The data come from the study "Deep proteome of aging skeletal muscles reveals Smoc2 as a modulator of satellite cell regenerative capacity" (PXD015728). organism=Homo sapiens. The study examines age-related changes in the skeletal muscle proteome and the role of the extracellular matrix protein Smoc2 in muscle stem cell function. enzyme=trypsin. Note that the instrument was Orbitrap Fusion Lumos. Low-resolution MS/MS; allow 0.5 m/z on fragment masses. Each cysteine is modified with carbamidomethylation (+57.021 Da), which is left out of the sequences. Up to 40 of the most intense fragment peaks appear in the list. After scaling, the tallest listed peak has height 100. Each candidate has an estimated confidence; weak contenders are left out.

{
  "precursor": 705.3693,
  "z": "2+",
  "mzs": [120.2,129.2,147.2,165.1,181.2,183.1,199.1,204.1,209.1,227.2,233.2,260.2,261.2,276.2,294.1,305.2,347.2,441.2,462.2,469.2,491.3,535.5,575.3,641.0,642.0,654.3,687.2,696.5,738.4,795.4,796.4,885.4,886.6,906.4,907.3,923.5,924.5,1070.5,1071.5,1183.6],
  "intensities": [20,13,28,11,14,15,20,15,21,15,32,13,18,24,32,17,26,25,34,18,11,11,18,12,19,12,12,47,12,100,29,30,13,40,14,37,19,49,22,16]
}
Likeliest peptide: EPIFQGYIDSLK
Posterior probability: 0.99
Other possibilities: none in contention
Elemental formula: C66H100N14O20; Theoretical neutral mass: 1408.7238 Da; Mass error: +0.2 ppm; Bond coverage: 11 of 11; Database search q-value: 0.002; Measured neutral mass: 1408.724 Da; Residues whose order the peaks leave open: none
Annotated peaks: imm(F) = 120.2 | y1 = 147.2 | a2 = 199.1 | b2-H2O = 209.1 | b2 = 227.2 | y2 = 260.2 | y3 = 347.2 | y4 = 462.2 | b4-H2O = 469.2 | y5 = 575.3 | y11++ = 641.0 | b6-H2O = 654.3 | p-H2O++ = 696.5 | y6 = 738.4 | y7 = 795.4 | y7 13C = 796.4 | y8-NH3 = 906.4 | y8-NH3 13C = 907.3 | y8 = 923.5 | y8 13C = 924.5 | y9 = 1070.5 | y9 13C = 1071.5 | y10 = 1183.6